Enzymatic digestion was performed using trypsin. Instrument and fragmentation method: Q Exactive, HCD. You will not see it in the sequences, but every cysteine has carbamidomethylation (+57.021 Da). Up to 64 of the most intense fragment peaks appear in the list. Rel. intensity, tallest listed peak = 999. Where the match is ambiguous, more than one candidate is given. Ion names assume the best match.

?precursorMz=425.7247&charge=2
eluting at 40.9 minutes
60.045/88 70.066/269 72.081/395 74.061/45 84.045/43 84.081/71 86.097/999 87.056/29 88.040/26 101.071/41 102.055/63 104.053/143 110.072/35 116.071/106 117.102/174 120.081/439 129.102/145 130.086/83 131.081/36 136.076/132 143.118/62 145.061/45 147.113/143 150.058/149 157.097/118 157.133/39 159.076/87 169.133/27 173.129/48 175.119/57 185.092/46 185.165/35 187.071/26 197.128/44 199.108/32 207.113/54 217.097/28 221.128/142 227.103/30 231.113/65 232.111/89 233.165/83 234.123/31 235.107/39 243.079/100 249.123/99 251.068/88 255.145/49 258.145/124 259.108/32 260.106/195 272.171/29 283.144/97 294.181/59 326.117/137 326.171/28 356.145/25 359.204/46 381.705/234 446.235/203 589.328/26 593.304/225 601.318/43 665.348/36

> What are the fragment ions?
- 60.045: a1
- 70.066: Imm-P
- 86.097: Imm-L/I
- 120.081: Imm-F
- 145.061: b2
- 175.119: y1
- 255.145: y2-17
- 258.145: b3
- 272.171: y2
- 359.204: y3
- 446.235: y4
- 593.304: y5

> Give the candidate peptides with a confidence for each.
SGLFSSPR, 99%

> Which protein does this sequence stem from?
Rhodanese domain-containing protein (PLOB_00011392, A0ABN8NE67), residues 100 to 107.